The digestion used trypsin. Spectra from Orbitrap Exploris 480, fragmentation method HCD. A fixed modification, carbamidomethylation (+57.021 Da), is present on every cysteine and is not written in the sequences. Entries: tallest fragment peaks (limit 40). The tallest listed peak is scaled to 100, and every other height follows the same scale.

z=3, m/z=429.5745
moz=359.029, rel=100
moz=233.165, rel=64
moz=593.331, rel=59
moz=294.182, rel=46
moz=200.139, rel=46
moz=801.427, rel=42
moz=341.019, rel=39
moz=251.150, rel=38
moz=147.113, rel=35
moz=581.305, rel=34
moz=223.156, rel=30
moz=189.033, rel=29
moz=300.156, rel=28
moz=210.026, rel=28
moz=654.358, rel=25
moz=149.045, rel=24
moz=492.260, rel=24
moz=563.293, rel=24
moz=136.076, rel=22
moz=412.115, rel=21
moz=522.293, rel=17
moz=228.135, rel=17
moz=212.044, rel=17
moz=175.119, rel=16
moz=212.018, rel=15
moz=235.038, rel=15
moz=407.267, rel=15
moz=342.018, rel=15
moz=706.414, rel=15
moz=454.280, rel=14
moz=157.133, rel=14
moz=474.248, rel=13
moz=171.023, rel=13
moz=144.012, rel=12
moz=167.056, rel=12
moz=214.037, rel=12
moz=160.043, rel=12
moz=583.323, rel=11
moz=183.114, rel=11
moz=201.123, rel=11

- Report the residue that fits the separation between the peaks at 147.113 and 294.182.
  Measured gap 147.069 versus residue mass 147.068: a match to phenylalanine (F).

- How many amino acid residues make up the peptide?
  12 residues.

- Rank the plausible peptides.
  HIATSAIADIFK, high

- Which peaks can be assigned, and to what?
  {"y1": 147.113, "y2": 294.182, "y3": 407.267, "y4": 522.293, "y5": 593.331, "y6": 706.414, "b2": 251.150, "b6": 581.305, "b5-H2O": 492.260, "b6-H2O": 563.293, "a2": 223.156, "int(IAD)": 300.156}
Likely interfering peptide: FINLFAEHGIK, 3+, precursor 430.24. Ions: y4 454.280, y5 583.323, y6 654.358, y7 801.427